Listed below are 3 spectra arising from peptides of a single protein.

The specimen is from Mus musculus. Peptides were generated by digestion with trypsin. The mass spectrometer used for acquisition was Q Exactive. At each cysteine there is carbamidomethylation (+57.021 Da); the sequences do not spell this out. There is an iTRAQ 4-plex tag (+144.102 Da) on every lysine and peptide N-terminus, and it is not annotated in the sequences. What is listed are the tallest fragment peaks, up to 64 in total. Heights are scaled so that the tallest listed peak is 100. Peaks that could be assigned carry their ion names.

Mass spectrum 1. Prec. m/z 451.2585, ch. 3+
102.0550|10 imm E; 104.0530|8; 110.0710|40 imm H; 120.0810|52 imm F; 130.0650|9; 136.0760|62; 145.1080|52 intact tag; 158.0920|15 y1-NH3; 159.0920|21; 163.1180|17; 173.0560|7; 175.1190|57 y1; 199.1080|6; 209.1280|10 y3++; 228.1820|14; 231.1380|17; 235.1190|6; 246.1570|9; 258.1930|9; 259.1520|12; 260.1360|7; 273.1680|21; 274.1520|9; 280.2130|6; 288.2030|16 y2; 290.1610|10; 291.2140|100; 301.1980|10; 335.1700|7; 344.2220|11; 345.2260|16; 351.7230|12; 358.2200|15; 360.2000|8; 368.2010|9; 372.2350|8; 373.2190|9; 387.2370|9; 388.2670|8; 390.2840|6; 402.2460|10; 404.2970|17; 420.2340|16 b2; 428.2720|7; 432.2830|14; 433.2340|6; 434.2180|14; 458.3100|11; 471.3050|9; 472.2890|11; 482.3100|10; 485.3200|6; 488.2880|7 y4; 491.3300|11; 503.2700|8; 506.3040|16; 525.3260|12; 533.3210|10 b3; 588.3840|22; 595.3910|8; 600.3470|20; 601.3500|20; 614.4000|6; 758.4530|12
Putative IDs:
1. FQIPPHAELR - 0.98

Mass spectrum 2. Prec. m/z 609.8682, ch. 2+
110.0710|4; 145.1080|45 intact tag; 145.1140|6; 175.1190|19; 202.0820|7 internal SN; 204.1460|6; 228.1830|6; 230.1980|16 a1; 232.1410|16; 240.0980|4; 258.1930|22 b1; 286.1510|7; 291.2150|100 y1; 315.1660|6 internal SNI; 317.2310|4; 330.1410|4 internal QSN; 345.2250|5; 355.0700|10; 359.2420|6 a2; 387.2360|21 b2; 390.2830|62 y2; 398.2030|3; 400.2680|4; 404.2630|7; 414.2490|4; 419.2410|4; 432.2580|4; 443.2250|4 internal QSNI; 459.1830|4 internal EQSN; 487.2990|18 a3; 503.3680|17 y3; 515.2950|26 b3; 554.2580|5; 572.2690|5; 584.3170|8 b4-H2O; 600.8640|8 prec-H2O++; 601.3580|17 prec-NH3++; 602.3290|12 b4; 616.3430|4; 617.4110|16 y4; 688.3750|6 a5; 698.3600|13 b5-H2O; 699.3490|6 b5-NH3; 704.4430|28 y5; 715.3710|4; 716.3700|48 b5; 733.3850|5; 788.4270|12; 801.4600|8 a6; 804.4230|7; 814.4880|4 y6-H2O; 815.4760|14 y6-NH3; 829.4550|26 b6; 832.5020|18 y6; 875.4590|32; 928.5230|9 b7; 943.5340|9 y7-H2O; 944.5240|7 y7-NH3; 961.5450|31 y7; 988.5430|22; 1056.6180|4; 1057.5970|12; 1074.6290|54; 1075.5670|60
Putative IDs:
1. LEQSNIVK - 0.99

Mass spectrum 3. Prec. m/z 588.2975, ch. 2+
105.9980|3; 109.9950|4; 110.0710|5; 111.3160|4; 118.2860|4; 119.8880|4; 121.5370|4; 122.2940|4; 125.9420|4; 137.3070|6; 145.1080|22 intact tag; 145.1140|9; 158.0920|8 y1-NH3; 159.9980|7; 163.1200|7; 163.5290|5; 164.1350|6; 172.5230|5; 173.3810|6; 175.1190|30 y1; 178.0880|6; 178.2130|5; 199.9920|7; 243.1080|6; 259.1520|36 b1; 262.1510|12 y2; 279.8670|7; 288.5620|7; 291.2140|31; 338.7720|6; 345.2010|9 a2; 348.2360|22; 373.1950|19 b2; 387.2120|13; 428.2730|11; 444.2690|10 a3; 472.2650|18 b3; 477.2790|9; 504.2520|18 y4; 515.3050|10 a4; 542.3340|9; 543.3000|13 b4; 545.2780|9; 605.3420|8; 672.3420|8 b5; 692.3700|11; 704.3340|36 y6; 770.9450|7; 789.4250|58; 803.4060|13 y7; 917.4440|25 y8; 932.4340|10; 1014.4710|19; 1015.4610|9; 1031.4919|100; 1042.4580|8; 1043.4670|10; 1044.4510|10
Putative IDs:
1. NNVAENQSR - 0.99

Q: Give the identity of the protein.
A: Peptidyl-prolyl cis-trans isomerase FKBP4 (Fkbp4, P30416).

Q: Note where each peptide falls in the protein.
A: FQIPPHAELR (235-244), LEQSNIVK (267-274), NNVAENQSR (445-453).

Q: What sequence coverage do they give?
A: They cover 27 of 458 residues (6%).